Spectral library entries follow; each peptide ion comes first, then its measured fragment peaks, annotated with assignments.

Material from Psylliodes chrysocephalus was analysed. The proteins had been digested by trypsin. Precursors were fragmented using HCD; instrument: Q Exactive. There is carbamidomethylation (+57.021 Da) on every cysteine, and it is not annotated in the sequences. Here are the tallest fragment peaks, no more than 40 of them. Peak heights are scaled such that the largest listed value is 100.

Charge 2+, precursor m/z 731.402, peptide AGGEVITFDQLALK
BEGIN PEAKS
1. m_z=935.520 h=100 assignment=y8
2. m_z=315.130 h=81 assignment=b4
3. m_z=1048.603 h=80 assignment=y9
4. m_z=414.198 h=53 assignment=b5
5. m_z=386.203 h=36 assignment=a5
6. m_z=834.473 h=33 assignment=y7
7. m_z=187.071 h=33 assignment=int GE
8. m_z=244.093 h=31 assignment=int DQ
9. m_z=286.139 h=26 assignment=int GEV
10. m_z=1147.673 h=25 assignment=y10
11. m_z=186.087 h=23 assignment=b3
12. m_z=287.135 h=22 assignment=a4
13. m_z=343.161 h=19 assignment=int GGEV
14. m_z=331.234 h=18 assignment=y3
15. m_z=687.404 h=17 assignment=y6
16. m_z=297.120 h=15 assignment=b4-H2O
17. m_z=369.176 h=15
18. m_z=147.113 h=14 assignment=y1
19. m_z=572.378 h=14 assignment=y5
20. m_z=231.061 h=12
21. m_z=396.187 h=12 assignment=b5-H2O
22. m_z=499.288 h=12 assignment=a6
23. m_z=260.197 h=12 assignment=y2
24. m_z=514.312 h=11
25. m_z=444.319 h=10 assignment=y4
26. m_z=368.192 h=10
27. m_z=159.092 h=9
28. m_z=229.118 h=9 assignment=int EV
29. m_z=789.418 h=8
30. m_z=527.282 h=8 assignment=b6
31. m_z=320.161 h=8
32. m_z=676.331 h=8
33. m_z=482.261 h=8
34. m_z=129.066 h=8 assignment=b2
35. m_z=428.210 h=8
36. m_z=658.320 h=8
37. m_z=252.097 h=7
38. m_z=120.081 h=7 assignment=immonium F
39. m_z=169.134 h=7
40. m_z=383.191 h=6
END PEAKS
Est. probability: 0.99

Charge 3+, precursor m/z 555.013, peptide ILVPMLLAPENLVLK
BEGIN PEAKS
1. m_z=406.748 h=100 assignment=y7++
2. m_z=812.488 h=94 assignment=y7
3. m_z=342.185 h=50 assignment=int PML
4. m_z=667.420 h=46 assignment=b6
5. m_z=120.081 h=42
6. m_z=227.175 h=42 assignment=b2
7. m_z=199.180 h=36 assignment=a2
8. m_z=455.272 h=33 assignment=int PMLL
9. m_z=229.100 h=30 assignment=int PM
10. m_z=568.353 h=28
11. m_z=883.530 h=26 assignment=y8
12. m_z=454.229 h=26 assignment=int PENL
13. m_z=147.112 h=23 assignment=y1
14. m_z=136.076 h=22
15. m_z=215.139 h=19
16. m_z=553.297 h=17 assignment=int PENLV
17. m_z=715.437 h=17 assignment=y6
18. m_z=341.146 h=16 assignment=int PEN
19. m_z=130.086 h=14 assignment=y1-NH3
20. m_z=229.154 h=14
21. m_z=442.263 h=14 assignment=y8++
22. m_z=129.102 h=14 assignment=y1-H2O
23. m_z=201.105 h=13 assignment=int PM-CO
24. m_z=586.389 h=13 assignment=y5
25. m_z=526.307 h=12 assignment=int PMLLA
26. m_z=197.128 h=12 assignment=int VP
27. m_z=867.387 h=11
28. m_z=326.242 h=11 assignment=b3
29. m_z=426.234 h=10
30. m_z=427.274 h=10
31. m_z=260.196 h=10 assignment=y2
32. m_z=244.165 h=10
33. m_z=525.301 h=10
34. m_z=666.382 h=10 assignment=int PENLVL
35. m_z=185.165 h=9
36. m_z=681.437 h=8
37. m_z=227.102 h=8 assignment=int PE
38. m_z=201.124 h=8
39. m_z=667.296 h=6
40. m_z=441.254 h=5 assignment=int LVPM
END PEAKS
Est. probability: 0.99